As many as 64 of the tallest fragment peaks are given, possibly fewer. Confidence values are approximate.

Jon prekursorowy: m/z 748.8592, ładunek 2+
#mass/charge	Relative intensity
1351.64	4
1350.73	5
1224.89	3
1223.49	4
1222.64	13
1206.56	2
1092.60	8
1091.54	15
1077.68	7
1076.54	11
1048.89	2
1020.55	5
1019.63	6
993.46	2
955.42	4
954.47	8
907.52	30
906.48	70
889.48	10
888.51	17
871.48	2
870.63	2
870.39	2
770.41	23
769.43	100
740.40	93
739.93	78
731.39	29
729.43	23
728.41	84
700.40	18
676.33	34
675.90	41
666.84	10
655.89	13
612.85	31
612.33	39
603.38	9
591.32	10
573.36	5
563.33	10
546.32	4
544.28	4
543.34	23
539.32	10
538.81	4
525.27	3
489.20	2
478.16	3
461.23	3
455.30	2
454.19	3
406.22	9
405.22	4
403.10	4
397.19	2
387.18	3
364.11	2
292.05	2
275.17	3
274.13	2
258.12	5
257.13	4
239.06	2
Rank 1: WSFGIHPQ[+0.9840]HMQK
Conf.: 0.98
Error: +0.5 ppm
Backbone bonds with an ion: 10 of 11
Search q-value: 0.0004
Precursor neutral mass: 1495.704 Da
Fragment matches: 258.12 (y2-17), 274.13 (b2), 275.17 (y2), 403.10 (b3-18), 406.22 (y3), 461.23 (b4-17), 478.16 (b4), 525.27 (y4-18), 538.81 (y9^2), 543.34 (y4), 544.28 (y4+i), 546.32 (b9^2), 563.33 (a5), 573.36 (b5-18), 591.32 (b5), 612.33 (y10^2), 655.89 (y11^2), 666.84 (b11-18^2), 675.90 (b11^2), 700.40 (a6), 728.41 (b6), 729.43 (b6+i), 739.93 (p-18^2), 769.43 (y6), 770.41 (y6+i), 888.51 (y7-18), 906.48 (y7), 907.52 (y7+i), 954.47 (b8), 955.42 (b8+i), 1019.63 (y8), 1076.54 (y9), 1077.68 (y9+i), 1091.54 (b9), 1092.60 (b9+i), 1206.56 (y10-17), 1222.64 (b10), 1223.49 (b10+i), 1350.73 (b11), 1351.64 (b11+i)

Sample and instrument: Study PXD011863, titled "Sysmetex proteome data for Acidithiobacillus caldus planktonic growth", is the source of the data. Taxon: Acidithiobacillus caldus. Sample details: material: planktonic cells. The proteins were cleaved with trypsin. Tandem mass spectra were obtained on LTQ Orbitrap Elite. Fragments were measured at unit resolution, so match them within 0.5 m/z.